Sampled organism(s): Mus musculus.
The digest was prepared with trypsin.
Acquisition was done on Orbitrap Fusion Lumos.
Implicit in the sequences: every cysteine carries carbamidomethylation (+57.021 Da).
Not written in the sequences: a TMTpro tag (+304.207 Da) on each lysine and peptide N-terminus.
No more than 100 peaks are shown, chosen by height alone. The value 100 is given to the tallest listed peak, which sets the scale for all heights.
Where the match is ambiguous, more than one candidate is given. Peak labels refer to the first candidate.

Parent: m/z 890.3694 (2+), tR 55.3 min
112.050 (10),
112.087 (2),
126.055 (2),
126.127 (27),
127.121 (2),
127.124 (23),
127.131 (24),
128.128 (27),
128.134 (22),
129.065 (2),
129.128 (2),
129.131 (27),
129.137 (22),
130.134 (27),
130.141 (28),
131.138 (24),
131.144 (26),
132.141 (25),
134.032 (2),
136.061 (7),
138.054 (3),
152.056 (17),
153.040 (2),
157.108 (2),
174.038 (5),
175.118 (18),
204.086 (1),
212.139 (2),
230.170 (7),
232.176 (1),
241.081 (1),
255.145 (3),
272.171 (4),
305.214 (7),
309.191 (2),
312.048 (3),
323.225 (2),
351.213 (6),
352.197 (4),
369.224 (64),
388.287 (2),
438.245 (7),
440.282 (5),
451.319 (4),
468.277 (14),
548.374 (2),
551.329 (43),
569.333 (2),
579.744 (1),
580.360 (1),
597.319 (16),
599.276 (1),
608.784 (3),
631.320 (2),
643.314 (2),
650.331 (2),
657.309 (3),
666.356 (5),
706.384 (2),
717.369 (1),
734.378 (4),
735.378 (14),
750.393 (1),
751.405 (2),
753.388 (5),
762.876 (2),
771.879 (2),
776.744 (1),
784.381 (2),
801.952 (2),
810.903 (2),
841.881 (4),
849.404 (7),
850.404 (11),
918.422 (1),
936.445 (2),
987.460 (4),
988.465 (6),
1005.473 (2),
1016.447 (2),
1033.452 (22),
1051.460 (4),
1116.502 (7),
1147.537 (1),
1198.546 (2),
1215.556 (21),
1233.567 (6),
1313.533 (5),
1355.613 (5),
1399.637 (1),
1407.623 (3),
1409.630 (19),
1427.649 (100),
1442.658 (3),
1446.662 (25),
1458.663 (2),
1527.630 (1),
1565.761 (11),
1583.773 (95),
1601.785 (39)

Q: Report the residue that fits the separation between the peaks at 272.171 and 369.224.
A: It works out to 97.053, which fits proline (P) (residue mass 97.053).

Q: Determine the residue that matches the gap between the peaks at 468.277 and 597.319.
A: gap=129.042; residue=glutamate (E); residue mass=129.043

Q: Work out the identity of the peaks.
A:
175.118 → y1 +R
272.171 → y2 +P
369.224 → y3 +P
468.277 → b1 +Y
597.319 → b2 +E
734.378 → b3 +H
849.404 → b4 +D
157.108 → y1-H2O
255.145 → y2-NH3
351.213 → y3-H2O
352.197 → y3-NH3
438.245 → y4-H3PO4
551.329 → y5-H3PO4
666.356 → y6-H3PO4
918.422 → b5-H3PO4
1033.452 → b6-H3PO4
1313.533 → b8-H3PO4
440.282 → a1
706.384 → a3
112.087 → immonium R-NH3
305.214 → tag ion
126.127 → reporter ion
127.121 → reporter ion
127.124 → reporter ion
127.131 → reporter ion
128.128 → reporter ion
128.134 → reporter ion
129.128 → reporter ion
129.131 → reporter ion
129.137 → reporter ion
130.134 → reporter ion
130.141 → reporter ion
131.138 → reporter ion
131.144 → reporter ion
132.141 → reporter ion

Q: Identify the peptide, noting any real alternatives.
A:
1. YEHDS[Phospho]DLS[Phospho]PPR: 99%

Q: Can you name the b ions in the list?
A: b1, b2, b3 and b4.

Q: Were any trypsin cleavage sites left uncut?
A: Zero.